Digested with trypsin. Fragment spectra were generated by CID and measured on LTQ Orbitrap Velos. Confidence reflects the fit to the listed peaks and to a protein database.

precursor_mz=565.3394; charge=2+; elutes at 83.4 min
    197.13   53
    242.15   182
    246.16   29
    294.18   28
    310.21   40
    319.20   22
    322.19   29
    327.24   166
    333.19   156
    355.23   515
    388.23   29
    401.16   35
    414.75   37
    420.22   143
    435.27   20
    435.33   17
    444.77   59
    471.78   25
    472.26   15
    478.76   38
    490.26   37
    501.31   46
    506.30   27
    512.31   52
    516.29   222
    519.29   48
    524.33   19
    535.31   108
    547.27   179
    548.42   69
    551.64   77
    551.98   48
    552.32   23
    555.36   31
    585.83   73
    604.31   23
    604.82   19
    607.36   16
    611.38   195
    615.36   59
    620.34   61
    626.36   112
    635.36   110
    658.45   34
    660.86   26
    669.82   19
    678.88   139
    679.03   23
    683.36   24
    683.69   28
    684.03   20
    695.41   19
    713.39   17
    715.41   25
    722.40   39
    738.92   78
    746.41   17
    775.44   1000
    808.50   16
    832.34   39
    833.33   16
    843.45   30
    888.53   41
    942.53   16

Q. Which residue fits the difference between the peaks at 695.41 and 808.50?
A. The peaks are 113.09 apart, matching leucine or isoleucine (L/I) with residue mass 113.08.

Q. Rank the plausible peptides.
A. GALLPATAIFR
Chance of being right: 0.99

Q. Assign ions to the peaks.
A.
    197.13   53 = ?
    242.15   182 = b3
    246.16   29 = ?
    294.18   28 = ?
    310.21   40 = ?
    319.20   22 = ?
    322.19   29 = y2
    327.24   166 = a4
    333.19   156 = ?
    355.23   515 = b4
    388.23   29 = y7^2
    401.16   35 = ?
    414.75   37 = ?
    420.22   143 = ?
    435.27   20 = y3
    435.33   17 = ?
    444.77   59 = y8^2
    471.78   25 = ?
    472.26   15 = ?
    478.76   38 = ?
    490.26   37 = ?
    501.31   46 = y9^2
    506.30   27 = y4
    512.31   52 = ?
    516.29   222 = ?
    519.29   48 = ?
    524.33   19 = ?
    535.31   108 = ?
    547.27   179 = ?
    548.42   69 = ?
    551.64   77 = ?
    551.98   48 = ?
    552.32   23 = ?
    555.36   31 = ?
    585.83   73 = ?
    604.31   23 = ?
    604.82   19 = ?
    607.36   16 = y5
    611.38   195 = ?
    615.36   59 = ?
    620.34   61 = ?
    626.36   112 = ?
    635.36   110 = ?
    658.45   34 = ?
    660.86   26 = ?
    669.82   19 = ?
    678.88   139 = ?
    679.03   23 = ?
    683.36   24 = ?
    683.69   28 = ?
    684.03   20 = ?
    695.41   19 = b8
    713.39   17 = ?
    715.41   25 = ?
    722.40   39 = ?
    738.92   78 = ?
    746.41   17 = ?
    775.44   1000 = y7
    808.50   16 = b9
    832.34   39 = ?
    833.33   16 = ?
    843.45   30 = ?
    888.53   41 = y8
    942.53   16 = ?

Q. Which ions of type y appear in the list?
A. y2, y3, y4, y5, y7, y8 and y9.

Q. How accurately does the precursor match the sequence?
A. m/z (calc) = 565.3400; error = -1.1 ppm.